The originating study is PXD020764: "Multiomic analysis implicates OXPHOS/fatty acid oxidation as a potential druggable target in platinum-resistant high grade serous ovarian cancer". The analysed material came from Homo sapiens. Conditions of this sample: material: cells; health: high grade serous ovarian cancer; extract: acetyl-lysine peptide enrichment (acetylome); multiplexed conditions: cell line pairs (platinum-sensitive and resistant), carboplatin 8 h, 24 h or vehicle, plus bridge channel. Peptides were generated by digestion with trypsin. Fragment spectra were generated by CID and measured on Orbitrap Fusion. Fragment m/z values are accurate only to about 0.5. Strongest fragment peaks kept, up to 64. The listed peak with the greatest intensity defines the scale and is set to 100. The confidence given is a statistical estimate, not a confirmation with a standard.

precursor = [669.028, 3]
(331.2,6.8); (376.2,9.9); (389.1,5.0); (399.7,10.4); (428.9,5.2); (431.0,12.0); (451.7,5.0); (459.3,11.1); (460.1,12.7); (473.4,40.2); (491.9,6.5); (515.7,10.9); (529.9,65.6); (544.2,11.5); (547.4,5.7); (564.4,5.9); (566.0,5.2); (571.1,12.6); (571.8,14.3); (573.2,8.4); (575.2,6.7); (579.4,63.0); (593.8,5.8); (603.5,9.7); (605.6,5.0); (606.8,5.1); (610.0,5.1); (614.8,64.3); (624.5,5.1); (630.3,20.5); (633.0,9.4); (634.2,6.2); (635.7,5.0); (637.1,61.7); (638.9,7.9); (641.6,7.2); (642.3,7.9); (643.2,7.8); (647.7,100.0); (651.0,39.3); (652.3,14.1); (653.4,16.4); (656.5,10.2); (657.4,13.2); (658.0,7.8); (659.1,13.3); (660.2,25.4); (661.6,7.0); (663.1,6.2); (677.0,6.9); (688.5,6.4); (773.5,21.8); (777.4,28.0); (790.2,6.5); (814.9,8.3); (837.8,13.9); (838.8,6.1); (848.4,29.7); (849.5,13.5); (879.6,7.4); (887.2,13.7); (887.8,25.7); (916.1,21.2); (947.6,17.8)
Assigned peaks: 460.1 is y4+ | 630.3 is y5+ +K[Acetyl] | 777.4 is y6+ +F | 389.1 is y6++ | 848.4 is y7+ +A | 947.6 is y8+ +V | 399.7 is b5++ | 473.4 is b6++ +F | 529.9 is b7++ +L | 579.4 is b8++ +V | 614.8 is b9++ +A | 688.5 is b10++ +F | 773.5 is b11++ +K[Acetyl] | 916.1 is b14++ +EVG | 652.3 is b4-H2O+ | 837.8 is y14++ or b12++ | 849.5 is y7+ iso1
Call: [TMT6plex]-THSDQFLVAFK[Acetyl]EVGR, confident
Mods: a TMT 6/10/11-plex tag on the N-terminus and acetylation on K11 | Chemical formula: C88[13C]4H142N23[15N]O26 | Monoisotopic mass: 2004.0632 Da | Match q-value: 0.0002 | Protein's organism: Homo sapiens | Measured neutral mass: 2004.062 Da | Order taken from the database: T1-Q5, E12-G14